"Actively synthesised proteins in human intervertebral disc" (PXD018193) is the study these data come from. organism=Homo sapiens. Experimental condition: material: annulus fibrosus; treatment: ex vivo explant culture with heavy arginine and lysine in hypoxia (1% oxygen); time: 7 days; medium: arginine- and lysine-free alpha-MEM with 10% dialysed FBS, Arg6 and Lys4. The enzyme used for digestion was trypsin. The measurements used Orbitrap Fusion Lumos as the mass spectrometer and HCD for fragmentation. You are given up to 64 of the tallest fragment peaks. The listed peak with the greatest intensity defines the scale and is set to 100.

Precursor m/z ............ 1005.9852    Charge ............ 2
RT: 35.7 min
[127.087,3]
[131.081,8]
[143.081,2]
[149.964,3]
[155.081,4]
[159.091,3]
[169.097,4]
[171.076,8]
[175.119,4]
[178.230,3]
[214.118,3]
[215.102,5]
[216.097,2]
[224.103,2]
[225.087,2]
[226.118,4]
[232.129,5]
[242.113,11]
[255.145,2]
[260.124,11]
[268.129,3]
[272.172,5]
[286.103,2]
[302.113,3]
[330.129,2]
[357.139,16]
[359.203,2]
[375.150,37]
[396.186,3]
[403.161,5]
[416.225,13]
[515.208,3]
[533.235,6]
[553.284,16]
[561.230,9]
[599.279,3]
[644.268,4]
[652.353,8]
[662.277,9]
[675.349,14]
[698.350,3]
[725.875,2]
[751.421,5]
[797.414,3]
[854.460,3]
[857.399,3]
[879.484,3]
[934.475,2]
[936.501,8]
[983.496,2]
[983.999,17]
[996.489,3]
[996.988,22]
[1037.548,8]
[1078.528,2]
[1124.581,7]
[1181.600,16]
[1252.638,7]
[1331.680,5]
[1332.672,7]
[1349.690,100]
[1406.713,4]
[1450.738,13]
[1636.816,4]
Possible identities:
  [+57.0215]-TTDWTPAGSTGQVVHGSPR (prob. 75%)
  none of these (prob. 25%)
Assigned peaks: y14 (1349.690), b3 (375.150), precursor-H2O^2+ (996.988), y12 (1181.600), y5 (553.284), b3-H2O (357.139), y14^2+ (675.349), y4 (416.225), y15 (1450.738), b2-H2O (242.113), b2 (260.124), b5 (662.277), b4 (561.230), y9 (936.501), y6 (652.353), a1 (131.081), y10 (1037.548), y13 (1252.638), y14-NH3 (1332.672), y11 (1124.581), a4 (533.235), y2 (272.172), y14-H2O (1331.680), y7 (751.421), a2 (232.129), TDW internal (403.161), y1 (175.119), b5-H2O (644.268), PAG internal (226.118), y16 (1636.816), PA internal (169.097), Imm-W (159.091), DW internal (302.113), y8 (879.484), y15^2+ (725.875), y3 (359.203), AGS internal (216.097), y2-NH3 (255.145)